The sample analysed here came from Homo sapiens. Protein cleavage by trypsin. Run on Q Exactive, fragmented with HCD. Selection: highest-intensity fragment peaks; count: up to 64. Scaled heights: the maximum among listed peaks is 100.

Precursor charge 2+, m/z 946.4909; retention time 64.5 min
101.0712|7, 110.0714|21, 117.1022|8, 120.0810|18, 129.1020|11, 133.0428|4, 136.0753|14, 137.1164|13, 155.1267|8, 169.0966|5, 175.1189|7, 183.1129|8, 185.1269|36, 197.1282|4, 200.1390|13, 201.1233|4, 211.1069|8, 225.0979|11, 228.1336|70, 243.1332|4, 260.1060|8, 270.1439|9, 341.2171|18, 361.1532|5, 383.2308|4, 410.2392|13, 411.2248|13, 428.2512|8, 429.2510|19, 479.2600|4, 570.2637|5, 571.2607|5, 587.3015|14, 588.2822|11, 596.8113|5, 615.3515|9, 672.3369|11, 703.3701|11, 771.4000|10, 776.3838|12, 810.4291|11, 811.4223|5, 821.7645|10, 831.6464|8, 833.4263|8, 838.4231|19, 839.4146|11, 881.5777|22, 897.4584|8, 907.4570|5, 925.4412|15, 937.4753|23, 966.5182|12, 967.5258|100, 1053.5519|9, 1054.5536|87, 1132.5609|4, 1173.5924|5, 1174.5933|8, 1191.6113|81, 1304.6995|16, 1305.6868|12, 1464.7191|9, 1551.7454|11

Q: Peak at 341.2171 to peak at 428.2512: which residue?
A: The distance between the peaks is 87.0341, which fits the residue mass of serine (S), 87.0320.

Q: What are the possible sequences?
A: LNLSC(cam)IHSPVVNELMR(+10) - 0.99

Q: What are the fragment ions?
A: 110.0714 (imm H); 133.0428 (imm C(cam)); 183.1129 (internal LS-H2O); 185.1269 (y1); 197.1282 (internal PV); 200.1390 (a2); 201.1233 (internal LS); 211.1069 (b2-NH3); 225.0979 (internal HS); 228.1336 (b2); 243.1332 (internal EL); 341.2171 (b3); 361.1532 (internal LSC(cam)); 383.2308 (internal SPVV); 410.2392 (b4-H2O); 411.2248 (b4-NH3); 428.2512 (b4); 429.2510 (y3); 570.2637 (b5-H2O); 571.2607 (b5-NH3); 587.3015 (y10-H2O++); 588.2822 (b5); 672.3369 (y5); 771.4000 (y6); 776.3838 (y13++); 810.4291 (a7); 838.4231 (b7); 897.4584 (a8); 925.4412 (b8); 937.4753 (precursor-H2O++); 967.5258 (y8); 1054.5536 (y9); 1173.5924 (y10-H2O); 1174.5933 (y10-NH3); 1191.6113 (y10); 1304.6995 (y11); 1464.7191 (y12); 1551.7454 (y13)

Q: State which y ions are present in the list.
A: y1, y3, y5, y6, y8, y9, y10, y11, y12 and y13.